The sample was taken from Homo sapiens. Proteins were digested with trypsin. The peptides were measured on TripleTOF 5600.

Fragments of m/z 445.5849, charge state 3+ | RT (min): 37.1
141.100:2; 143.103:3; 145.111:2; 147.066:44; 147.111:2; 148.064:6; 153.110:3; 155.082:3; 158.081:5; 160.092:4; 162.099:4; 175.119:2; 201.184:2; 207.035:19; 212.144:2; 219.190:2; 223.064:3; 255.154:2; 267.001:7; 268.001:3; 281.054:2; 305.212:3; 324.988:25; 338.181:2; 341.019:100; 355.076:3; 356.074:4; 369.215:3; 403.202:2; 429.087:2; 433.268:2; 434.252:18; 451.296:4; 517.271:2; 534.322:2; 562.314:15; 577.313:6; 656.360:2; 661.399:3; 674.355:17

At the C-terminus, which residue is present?
The residue is arginine (R).

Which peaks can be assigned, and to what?
175.119 is y1, 305.212 is whole tag, 434.252 is b1, 534.322 is a2, 562.314 is b2, 577.313 is y5, 656.360 is y6-H2O, 674.355 is y6

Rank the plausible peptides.
[+304.2054]-EQVPGFTPR
Confidence in the match: 0.98

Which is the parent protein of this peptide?
C-1-tetrahydrofolate synthase, cytoplasmic (MTHFD1, P11586), residues 29 to 37.

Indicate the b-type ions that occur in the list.
b1 and b2.

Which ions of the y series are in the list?
y1, y5 and y6.

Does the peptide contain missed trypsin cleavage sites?
There are none.